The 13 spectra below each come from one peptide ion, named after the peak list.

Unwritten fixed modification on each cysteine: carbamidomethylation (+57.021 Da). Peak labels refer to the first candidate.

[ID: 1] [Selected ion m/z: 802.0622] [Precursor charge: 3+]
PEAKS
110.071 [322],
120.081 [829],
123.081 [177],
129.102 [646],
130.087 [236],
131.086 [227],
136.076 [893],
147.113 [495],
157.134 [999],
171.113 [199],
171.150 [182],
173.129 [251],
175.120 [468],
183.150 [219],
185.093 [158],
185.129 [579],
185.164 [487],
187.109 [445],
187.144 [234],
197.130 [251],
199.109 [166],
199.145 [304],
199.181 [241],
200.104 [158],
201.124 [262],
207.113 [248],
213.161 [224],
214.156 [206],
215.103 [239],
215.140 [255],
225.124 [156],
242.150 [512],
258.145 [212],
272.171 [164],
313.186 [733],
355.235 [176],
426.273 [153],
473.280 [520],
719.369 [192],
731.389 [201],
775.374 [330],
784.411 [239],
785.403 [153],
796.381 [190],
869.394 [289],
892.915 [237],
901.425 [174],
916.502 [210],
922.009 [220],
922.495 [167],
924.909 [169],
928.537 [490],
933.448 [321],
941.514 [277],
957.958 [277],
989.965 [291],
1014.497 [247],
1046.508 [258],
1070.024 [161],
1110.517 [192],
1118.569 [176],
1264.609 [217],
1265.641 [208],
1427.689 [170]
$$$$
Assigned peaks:
147.113 → y1
775.374 → y6
1264.609 → y10
1427.689 → y11
869.394 → y13²⁺
989.965 → y15²⁺
1046.508 → y16²⁺
1110.517 → y17²⁺
185.129 → b2
313.186 → b3
426.273 → b4
129.102 → y1-H2O
130.087 → y1-NH3
258.145 → y2-H2O
924.909 → y14-NH3²⁺
957.958 → y15-CH4SO²⁺
157.134 → a2
796.381 → prec-NH3³⁺
355.235 → internal LQL
120.081 → imm(F)
136.076 → imm(Y)
Candidate peptides:
- ALQLLQM[+15.9949]YYEGRFPCLEEK	0.90

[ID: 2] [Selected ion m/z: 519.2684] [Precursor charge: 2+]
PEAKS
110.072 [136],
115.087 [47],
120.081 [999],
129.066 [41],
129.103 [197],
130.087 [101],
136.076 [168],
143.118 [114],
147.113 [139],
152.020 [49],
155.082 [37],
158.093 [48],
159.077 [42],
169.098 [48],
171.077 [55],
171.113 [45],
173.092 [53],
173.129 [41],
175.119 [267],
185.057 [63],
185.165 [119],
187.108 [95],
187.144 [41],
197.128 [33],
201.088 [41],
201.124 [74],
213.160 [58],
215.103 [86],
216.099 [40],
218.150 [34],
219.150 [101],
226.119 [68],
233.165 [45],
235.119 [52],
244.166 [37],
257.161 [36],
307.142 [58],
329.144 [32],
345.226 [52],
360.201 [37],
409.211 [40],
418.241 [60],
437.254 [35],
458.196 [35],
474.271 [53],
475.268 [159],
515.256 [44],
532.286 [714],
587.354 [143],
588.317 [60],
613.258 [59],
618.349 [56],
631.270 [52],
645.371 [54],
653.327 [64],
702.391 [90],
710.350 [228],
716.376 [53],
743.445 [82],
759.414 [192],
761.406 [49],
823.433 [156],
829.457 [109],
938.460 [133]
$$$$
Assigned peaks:
175.119 → y1
437.254 → y3
653.327 → y5
710.350 → y6
823.433 → y7
938.460 → y8
215.103 → b2
158.093 → y1-NH3
187.108 → a2
136.076 → imm(Y)
Candidate peptides:
- VDLGSEVYR	0.99

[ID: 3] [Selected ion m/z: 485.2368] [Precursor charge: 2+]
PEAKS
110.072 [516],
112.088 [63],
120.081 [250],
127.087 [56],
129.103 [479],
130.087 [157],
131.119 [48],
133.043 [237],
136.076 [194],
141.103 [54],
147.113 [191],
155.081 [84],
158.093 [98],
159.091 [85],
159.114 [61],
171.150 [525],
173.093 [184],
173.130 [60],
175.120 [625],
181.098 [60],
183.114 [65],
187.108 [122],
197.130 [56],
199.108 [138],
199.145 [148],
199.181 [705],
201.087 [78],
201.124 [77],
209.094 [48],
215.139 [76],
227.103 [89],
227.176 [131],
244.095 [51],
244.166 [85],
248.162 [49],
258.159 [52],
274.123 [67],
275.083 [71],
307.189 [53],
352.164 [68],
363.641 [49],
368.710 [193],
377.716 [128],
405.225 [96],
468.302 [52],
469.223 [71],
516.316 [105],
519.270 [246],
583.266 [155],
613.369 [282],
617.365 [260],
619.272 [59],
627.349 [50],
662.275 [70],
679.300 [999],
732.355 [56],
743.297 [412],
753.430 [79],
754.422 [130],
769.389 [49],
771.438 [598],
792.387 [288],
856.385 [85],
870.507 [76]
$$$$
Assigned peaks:
175.120 → y1
469.223 → y3
583.266 → y4
743.297 → y5
856.385 → y6
227.176 → b2
158.093 → y1-NH3
405.225 → y3-CH4SO
519.270 → y4-CH4SO
679.300 → y5-CH4SO
363.641 → y5-NH3²⁺
792.387 → y6-CH4SO
199.181 → a2
112.088 → imm(R-NH3)
120.081 → imm(F)
133.043 → imm(C(cam))
Candidate peptides:
- LLCNFM[+15.9949]R	0.99

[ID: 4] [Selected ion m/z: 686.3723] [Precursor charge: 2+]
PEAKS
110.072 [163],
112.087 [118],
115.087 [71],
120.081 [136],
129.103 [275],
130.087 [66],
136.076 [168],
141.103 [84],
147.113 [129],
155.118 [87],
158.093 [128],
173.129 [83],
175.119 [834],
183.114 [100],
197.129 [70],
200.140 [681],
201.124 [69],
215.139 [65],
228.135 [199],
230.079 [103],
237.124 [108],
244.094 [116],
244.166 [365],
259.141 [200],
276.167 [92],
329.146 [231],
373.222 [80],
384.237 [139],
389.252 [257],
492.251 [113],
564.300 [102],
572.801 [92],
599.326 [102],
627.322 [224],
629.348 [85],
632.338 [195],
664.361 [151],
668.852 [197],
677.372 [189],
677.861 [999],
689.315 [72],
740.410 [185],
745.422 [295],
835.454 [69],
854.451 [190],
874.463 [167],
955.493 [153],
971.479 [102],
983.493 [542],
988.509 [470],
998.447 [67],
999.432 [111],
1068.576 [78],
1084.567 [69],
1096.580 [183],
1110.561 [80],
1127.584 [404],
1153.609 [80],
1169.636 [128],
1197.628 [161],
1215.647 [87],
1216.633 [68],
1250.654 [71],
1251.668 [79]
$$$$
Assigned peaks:
175.119 → y1
276.167 → y2
389.252 → y3
632.338 → y5
745.422 → y6
874.463 → y7
988.509 → y8
629.348 → y10²⁺
228.135 → b2
384.237 → b3
627.322 → b5
740.410 → b6
854.451 → b7
983.493 → b8
492.251 → b8²⁺
1096.580 → b9
1197.628 → b10
158.093 → y1-NH3
259.141 → y2-NH3
971.479 → y8-NH3
1127.584 → y9-NH3
564.300 → y9-NH3²⁺
200.140 → a2
599.326 → a5
955.493 → a8
1068.576 → a9
1169.636 → a10
677.372 → prec-H2O²⁺
677.861 → prec-NH3²⁺
197.129 → internal LT-H2O
215.139 → internal LT
244.094 → internal NE
112.087 → imm(R-NH3)
Candidate peptides:
- NIRNEINELTR	0.99

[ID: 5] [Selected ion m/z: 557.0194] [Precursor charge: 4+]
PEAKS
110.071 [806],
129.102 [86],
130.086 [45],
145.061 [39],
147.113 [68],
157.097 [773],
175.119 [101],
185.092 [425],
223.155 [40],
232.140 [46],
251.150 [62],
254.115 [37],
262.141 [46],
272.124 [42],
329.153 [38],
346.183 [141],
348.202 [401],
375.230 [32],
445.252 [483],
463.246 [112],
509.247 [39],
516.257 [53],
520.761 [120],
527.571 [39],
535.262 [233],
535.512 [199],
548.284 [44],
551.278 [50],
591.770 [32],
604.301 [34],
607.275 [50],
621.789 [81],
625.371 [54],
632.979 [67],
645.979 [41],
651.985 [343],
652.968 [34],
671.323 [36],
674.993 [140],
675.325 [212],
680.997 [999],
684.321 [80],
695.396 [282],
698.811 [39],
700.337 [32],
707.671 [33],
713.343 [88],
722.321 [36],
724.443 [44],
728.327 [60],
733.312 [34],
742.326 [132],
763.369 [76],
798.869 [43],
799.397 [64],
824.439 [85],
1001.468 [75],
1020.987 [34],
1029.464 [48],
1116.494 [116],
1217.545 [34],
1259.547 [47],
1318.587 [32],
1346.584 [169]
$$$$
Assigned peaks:
175.119 → y1
232.140 → y2
346.183 → y3
445.252 → y4
695.396 → y6
348.202 → y6²⁺
824.439 → y7
463.246 → y8²⁺
520.761 → y9²⁺
621.789 → y11²⁺
671.323 → y12²⁺
763.369 → y14²⁺
509.247 → y14³⁺
632.979 → y17³⁺
651.985 → y18³⁺
1020.987 → y19²⁺
680.997 → y19³⁺
713.343 → y20³⁺
535.262 → y20⁴⁺
185.092 → b2
272.124 → b3
700.337 → b7
684.321 → b20³⁺
329.153 → y3-NH3
254.115 → b3-H2O
157.097 → a2
145.061 → internal SG
223.155 → internal HL-CO
251.150 → internal HL
110.071 → imm(H)
535.512 → y20⁴⁺ iso1
Candidate peptides:
- SPSGSQRPSVSDDTEHLVNGR	0.99

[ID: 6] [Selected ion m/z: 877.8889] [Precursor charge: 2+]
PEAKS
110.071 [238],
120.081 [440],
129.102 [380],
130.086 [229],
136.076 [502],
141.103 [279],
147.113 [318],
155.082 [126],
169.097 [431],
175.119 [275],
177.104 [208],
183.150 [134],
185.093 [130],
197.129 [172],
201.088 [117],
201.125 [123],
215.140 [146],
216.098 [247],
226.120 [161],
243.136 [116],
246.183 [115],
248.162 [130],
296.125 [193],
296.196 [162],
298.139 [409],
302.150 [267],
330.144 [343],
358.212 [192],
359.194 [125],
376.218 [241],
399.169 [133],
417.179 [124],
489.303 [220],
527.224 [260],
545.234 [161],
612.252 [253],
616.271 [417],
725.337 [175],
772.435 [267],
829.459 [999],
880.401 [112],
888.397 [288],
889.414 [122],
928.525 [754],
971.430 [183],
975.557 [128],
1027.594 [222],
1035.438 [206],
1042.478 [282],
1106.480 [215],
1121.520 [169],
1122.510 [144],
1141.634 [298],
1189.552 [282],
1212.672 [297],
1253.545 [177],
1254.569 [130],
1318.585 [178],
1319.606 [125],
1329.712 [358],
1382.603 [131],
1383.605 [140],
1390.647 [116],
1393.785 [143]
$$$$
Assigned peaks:
175.119 → y1
612.252 → y4
725.337 → y5
888.397 → y6
1035.438 → y7
1106.480 → y8
1253.545 → y9
1382.603 → y10
302.150 → b3
1042.478 → y8-CH4SO
545.234 → y8-NH3²⁺
1189.552 → y9-CH4SO
1318.585 → y10-CH4SO
177.104 → a2
298.139 → internal PAE
120.081 → imm(F)
136.076 → imm(Y)
1383.605 → y10 iso1
Candidate peptides:
- GFPAEFAM[+15.9949]YLNYCR	0.99

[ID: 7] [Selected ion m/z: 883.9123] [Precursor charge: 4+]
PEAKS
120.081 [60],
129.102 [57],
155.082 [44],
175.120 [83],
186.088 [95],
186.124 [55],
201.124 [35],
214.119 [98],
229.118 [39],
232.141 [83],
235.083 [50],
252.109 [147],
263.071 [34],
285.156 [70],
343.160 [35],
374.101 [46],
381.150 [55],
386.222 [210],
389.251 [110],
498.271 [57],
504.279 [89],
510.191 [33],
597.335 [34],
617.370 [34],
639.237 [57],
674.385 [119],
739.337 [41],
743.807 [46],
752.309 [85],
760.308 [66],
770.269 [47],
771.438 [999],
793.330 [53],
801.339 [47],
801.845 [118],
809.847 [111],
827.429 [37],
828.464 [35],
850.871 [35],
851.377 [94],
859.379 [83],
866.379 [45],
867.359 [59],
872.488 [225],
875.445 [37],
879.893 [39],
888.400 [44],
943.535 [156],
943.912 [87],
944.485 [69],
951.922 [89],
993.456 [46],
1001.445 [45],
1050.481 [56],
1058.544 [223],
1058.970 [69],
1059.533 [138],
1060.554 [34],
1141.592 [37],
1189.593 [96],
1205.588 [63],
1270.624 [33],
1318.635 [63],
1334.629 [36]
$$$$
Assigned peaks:
175.120 → y1
389.251 → y3
504.279 → y4
617.370 → y5
674.385 → y6
771.438 → y7
386.222 → y7²⁺
872.488 → y8
943.535 → y9
1058.544 → y10
1205.588 → y11
1334.629 → y12
252.109 → b2
381.150 → b3
510.191 → b4
639.237 → b5
770.269 → b6
752.309 → b12²⁺
801.845 → b13²⁺
851.377 → b14²⁺
879.893 → b15²⁺
943.912 → b16²⁺
993.456 → b17²⁺
1050.481 → b18²⁺
186.124 → y3-H2O²⁺
1141.592 → y11-CH4SO
1270.624 → y12-CH4SO
235.083 → b2-NH3
743.807 → b12-NH3²⁺
793.330 → b13-NH3²⁺
155.082 → internal PG
186.088 → internal GQ
201.124 → internal VE-CO
214.119 → internal VN
229.118 → internal VE
263.071 → internal M[+15.9949]D
285.156 → internal VGQ
343.160 → internal NVE
120.081 → imm(F)
Candidate peptides:
- NHEEEMKEFSNQVVGQVNVEM[+15.9949]DATPGIDLTR	0.90
- NHEEEM[+15.9949]KEFSNQVVGQVNVEMDATPGIDLTR	0.05

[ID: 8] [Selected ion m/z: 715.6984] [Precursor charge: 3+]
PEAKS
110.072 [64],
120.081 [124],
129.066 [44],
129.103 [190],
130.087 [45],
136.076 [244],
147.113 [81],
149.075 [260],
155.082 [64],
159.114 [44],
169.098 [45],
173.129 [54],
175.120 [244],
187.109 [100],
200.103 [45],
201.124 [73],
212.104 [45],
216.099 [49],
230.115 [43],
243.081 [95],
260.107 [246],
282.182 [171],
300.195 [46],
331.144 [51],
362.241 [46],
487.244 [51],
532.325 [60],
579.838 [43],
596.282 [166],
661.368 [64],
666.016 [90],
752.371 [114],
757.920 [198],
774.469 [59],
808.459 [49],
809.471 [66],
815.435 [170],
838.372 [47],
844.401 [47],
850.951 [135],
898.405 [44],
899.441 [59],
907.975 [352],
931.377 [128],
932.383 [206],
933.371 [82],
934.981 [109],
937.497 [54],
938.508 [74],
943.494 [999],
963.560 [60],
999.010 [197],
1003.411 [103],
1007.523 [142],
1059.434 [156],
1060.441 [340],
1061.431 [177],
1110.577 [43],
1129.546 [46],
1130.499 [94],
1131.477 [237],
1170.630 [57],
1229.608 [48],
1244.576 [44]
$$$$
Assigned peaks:
175.120 → y1
532.325 → y4
661.368 → y5
579.838 → y9²⁺
757.920 → y12²⁺
815.435 → y13²⁺
850.951 → y14²⁺
907.975 → y15²⁺
943.494 → y16²⁺
1007.523 → y17²⁺
260.107 → b2
331.144 → b3
934.981 → y16-NH3²⁺
999.010 → y17-NH3²⁺
243.081 → b2-NH3
200.103 → internal QA
212.104 → internal TQ-H2O
230.115 → internal TQ
Candidate peptides:
- MQANADQVERDILETQKR	0.99

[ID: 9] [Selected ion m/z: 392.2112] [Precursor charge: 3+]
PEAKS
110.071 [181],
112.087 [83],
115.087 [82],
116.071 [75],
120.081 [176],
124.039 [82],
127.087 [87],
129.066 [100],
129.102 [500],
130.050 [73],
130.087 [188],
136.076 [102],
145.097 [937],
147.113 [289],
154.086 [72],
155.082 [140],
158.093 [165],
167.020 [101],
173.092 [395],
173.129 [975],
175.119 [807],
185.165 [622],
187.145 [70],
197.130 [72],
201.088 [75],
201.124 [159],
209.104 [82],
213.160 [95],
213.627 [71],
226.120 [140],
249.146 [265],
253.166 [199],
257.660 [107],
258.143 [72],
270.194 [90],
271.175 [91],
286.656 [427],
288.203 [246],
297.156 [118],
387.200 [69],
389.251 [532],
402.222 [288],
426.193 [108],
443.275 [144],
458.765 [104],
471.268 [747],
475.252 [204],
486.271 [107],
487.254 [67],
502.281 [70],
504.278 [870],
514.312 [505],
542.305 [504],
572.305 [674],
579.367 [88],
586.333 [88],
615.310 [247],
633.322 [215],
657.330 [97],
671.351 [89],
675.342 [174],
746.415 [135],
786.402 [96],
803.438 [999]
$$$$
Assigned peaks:
175.119 → y1
288.203 → y2
389.251 → y3
504.278 → y4
633.322 → y5
270.194 → b2
471.268 → b4
542.305 → b5
671.351 → b6
158.093 → y1-NH3
271.175 → y2-NH3
486.271 → y4-H2O
487.254 → y4-NH3
615.310 → y5-H2O
253.166 → b2-NH3
127.087 → b2-NH3²⁺
443.275 → a4
514.312 → a5
112.087 → imm(R-NH3)
Candidate peptides:
- IRSNAEDTLR	0.99

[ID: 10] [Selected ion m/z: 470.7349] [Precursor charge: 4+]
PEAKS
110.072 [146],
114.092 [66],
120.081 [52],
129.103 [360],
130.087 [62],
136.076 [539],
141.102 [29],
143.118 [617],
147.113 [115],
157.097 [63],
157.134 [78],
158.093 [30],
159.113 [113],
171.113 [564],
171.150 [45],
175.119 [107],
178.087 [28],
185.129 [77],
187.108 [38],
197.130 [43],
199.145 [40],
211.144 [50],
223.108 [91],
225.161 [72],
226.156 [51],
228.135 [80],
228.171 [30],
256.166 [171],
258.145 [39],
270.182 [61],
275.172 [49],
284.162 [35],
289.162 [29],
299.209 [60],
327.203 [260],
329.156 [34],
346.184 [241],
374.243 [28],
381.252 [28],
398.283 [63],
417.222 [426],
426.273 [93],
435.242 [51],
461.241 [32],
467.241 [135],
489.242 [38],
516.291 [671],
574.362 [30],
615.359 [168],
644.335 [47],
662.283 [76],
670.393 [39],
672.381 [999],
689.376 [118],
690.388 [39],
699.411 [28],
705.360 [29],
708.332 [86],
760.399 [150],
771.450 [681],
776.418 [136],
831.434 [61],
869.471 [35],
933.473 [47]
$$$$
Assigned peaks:
147.113 → y1
708.332 → y6
933.473 → y8
467.241 → y8²⁺
228.171 → b2
662.283 → b6
129.103 → y1-H2O
130.087 → y1-NH3
869.471 → y8-CH4SO
435.242 → y8-CH4SO²⁺
211.144 → b2-NH3
Candidate peptides:
- VKGDM[+15.9949]DVSVPKVEGEM[+15.9949]K	0.90

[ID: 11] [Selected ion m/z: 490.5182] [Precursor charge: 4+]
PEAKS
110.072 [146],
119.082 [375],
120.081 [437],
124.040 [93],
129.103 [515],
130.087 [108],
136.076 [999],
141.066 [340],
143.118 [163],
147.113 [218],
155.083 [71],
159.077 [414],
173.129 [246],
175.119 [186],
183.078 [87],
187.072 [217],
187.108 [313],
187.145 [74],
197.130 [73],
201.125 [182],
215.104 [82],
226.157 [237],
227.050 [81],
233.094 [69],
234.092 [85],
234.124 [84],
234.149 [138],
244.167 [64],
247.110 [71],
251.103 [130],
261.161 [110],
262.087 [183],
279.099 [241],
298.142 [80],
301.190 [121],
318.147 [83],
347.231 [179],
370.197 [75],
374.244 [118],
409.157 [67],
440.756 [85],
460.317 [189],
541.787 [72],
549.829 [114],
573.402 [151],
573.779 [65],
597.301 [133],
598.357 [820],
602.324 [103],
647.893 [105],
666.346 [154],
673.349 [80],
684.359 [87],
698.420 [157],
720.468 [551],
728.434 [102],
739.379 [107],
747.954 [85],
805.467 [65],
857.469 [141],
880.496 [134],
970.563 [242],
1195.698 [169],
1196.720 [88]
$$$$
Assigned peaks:
147.113 → y1
244.167 → y2
301.190 → y3
728.434 → y7
857.469 → y8
970.563 → y9
549.829 → y10²⁺
1195.698 → y11
598.357 → y11²⁺
647.893 → y12²⁺
698.420 → y13²⁺
747.954 → y14²⁺
805.467 → y15²⁺
187.072 → b2
129.103 → y1-H2O
130.087 → y1-NH3
226.157 → y2-H2O
159.077 → a2
136.076 → imm(Y)
Candidate peptides:
- GEYDVTVPKLEGELKGPK	0.99

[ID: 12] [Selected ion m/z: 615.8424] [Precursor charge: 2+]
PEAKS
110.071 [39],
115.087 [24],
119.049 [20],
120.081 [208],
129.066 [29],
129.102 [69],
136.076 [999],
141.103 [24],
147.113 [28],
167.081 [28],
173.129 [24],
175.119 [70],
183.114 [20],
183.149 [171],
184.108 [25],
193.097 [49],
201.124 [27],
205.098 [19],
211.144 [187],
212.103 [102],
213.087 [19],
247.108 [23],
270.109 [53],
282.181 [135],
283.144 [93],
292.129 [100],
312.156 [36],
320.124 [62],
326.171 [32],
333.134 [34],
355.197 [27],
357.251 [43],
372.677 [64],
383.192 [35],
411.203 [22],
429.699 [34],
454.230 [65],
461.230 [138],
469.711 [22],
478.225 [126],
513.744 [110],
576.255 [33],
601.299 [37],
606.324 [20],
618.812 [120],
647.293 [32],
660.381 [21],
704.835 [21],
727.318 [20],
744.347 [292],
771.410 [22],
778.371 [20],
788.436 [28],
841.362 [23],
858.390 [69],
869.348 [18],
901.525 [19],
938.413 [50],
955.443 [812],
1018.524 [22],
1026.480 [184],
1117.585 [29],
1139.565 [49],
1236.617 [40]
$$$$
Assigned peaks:
147.113 → y1
357.251 → y3
660.381 → y6
788.436 → y7
901.525 → y8
1117.585 → y10
201.124 → b2
129.102 → y1-H2O
771.410 → y7-NH3
183.114 → b2-H2O
312.156 → b3-H2O
173.129 → a2
Candidate peptides:
- ISEIQMTAPLK	0.90

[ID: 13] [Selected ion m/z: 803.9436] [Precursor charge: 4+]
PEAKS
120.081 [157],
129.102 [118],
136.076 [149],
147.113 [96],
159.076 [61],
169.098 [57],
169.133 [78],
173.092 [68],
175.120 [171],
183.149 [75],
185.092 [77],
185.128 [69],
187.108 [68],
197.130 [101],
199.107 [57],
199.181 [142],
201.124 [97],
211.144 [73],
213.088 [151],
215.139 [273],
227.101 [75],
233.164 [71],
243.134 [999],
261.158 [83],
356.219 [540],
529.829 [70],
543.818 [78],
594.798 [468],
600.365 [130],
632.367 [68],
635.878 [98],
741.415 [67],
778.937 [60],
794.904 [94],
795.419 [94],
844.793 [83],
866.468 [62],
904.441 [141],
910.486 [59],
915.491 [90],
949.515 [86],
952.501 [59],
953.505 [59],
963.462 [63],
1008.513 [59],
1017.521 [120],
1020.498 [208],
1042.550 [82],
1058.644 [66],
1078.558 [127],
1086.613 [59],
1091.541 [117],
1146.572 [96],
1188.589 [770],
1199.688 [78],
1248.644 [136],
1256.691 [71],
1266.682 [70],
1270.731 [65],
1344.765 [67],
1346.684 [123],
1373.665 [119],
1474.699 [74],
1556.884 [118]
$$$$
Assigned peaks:
175.120 → y1
632.367 → y5
963.462 → y8
1020.498 → y9
1091.541 → y10
1188.589 → y11
594.798 → y11²⁺
1373.665 → y13
1474.699 → y14
1266.682 → y24²⁺
844.793 → y24³⁺
915.491 → y26³⁺
243.134 → b2
356.219 → b3
1344.765 → b12
215.139 → a2
159.076 → internal TG
169.098 → internal PA
173.092 → internal AT
183.149 → internal LP-CO
185.092 → internal PS
185.128 → internal LA
211.144 → internal LP
213.088 → internal PD
Candidate peptides:
- LELLPDPLLRPSPLLATGQPAGSEDLTKDR	0.90

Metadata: Sampled organism(s): Homo sapiens. Proteins were cut into peptides with trypsin. The instrument used was Q Exactive HF.